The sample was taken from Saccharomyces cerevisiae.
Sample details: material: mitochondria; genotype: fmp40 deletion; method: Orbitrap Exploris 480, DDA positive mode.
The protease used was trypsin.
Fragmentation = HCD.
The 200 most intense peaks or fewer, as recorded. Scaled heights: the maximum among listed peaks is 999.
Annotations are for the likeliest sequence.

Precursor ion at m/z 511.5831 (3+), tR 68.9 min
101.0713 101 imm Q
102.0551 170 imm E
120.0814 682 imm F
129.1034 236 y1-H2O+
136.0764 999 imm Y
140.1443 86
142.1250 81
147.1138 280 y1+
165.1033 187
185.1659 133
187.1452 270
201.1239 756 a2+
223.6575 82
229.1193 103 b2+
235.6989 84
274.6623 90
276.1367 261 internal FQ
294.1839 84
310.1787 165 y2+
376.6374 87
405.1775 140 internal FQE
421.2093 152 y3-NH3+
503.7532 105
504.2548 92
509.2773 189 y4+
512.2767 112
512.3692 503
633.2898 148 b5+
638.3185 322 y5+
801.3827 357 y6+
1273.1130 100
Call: DIFQEVYEAQYK [very strong, 99%]
Elemental formula: C71H101N15O23
Share of listed intensity explained: 71%
Cleavages seen: 7 of 11
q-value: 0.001
Organism: Saccharomyces cerevisiae
Residues whose order the peaks leave open: D1-I2, F3-E5, A9-Q10